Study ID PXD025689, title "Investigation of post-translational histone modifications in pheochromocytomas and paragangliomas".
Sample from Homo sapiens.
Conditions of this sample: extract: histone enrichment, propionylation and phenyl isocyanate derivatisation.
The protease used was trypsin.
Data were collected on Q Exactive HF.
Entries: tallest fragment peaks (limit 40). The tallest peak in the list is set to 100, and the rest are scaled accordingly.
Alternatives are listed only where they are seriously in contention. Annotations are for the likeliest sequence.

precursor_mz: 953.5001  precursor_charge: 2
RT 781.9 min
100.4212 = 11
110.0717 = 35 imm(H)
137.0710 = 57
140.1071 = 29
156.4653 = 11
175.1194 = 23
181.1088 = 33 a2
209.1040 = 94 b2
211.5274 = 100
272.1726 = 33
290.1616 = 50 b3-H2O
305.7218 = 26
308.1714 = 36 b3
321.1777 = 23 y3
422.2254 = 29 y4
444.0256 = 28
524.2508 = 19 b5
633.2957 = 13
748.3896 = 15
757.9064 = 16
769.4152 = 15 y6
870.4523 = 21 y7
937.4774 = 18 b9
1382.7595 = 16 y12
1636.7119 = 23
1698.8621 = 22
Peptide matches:
1. HAVSEGTK[Propionyl]AVTK[Propionyl]YTSSK | 85%
Theoretical neutral mass: 1904.9844 Da
Mass error: +0.7 ppm
Cleavages seen: 8 of 16
Precursor neutral mass: 1904.986 Da
Residues whose order the peaks leave open: H1-A2, S4-E5, G6-A9, K12-Y13, S15-K17